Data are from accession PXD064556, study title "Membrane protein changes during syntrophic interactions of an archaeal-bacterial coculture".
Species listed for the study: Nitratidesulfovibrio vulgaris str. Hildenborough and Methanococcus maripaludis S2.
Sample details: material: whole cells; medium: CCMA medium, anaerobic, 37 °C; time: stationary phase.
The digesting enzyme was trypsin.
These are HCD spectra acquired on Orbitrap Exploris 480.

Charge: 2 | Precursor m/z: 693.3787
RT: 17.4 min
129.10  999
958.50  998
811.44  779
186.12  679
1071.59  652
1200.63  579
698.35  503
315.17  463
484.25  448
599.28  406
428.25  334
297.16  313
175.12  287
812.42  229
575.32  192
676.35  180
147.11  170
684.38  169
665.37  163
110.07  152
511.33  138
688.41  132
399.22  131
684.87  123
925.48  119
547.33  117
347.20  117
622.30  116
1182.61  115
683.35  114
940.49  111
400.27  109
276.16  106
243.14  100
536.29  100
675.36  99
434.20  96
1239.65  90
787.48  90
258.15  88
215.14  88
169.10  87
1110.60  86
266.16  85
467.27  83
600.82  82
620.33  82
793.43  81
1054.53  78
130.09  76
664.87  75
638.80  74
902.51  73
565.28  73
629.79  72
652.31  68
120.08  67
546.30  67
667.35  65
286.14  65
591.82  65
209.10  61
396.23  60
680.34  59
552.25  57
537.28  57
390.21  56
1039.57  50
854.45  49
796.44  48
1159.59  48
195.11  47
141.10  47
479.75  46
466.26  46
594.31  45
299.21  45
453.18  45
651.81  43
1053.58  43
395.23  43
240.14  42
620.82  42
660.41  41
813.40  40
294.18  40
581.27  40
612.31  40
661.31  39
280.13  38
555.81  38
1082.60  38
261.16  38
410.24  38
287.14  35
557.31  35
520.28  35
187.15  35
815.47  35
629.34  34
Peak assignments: 147.11 -> y1 +K | 276.16 -> y2 +E | 347.20 -> y3 +A | 484.25 -> y4 +H | 599.28 -> y5 +D | 698.35 -> y6 +V | 811.44 -> y7 +L | 958.50 -> y8 +F | 479.75 -> y8^2 | 1071.59 -> y9 +L | 1200.63 -> y10 +E | 600.82 -> y10^2 | 664.87 -> y11^2 +K | 186.12 -> b2 +GK | 315.17 -> b3 +E | 428.25 -> b4 +L | 575.32 -> b5 +F | 688.41 -> b6 +L | 787.48 -> b7 +V | 902.51 -> b8 +D | 1039.57 -> b9 +H | 520.28 -> b9^2 | 1110.60 -> b10 +A | 555.81 -> b10^2 | 1239.65 -> b11 +E | 620.33 -> b11^2 | 129.10 -> y1-18 | 130.09 -> y1-17 | 258.15 -> y2-18 | 581.27 -> y5-18 | 680.34 -> y6-18 | 793.43 -> y7-18 | 940.49 -> y8-18 | 1053.58 -> y9-18 | 1182.61 -> y10-18 | 591.82 -> y10-18^2 | 169.10 -> b2-17 | 297.16 -> b3-18 | 410.24 -> b4-18 | 557.31 -> b5-18 | 660.41 -> a6 | 684.38 -> p-18^2 | 684.87 -> p-17^2 | 209.10 -> int. HA | 215.14 -> int. EL-28 | 243.14 -> int. EL | 261.16 -> int. LF | 390.21 -> int. ELF | 453.18 -> int. DHAE | 110.07 -> imm(H) | 120.08 -> imm(F)
Proposed peptides: {"GKELFLVDHAEK": 0.99}
Mods: none
Monoisotopic mass: 1384.7351 Da
Bond coverage: 11 of 11
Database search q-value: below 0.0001
Order not shown by the fragments: none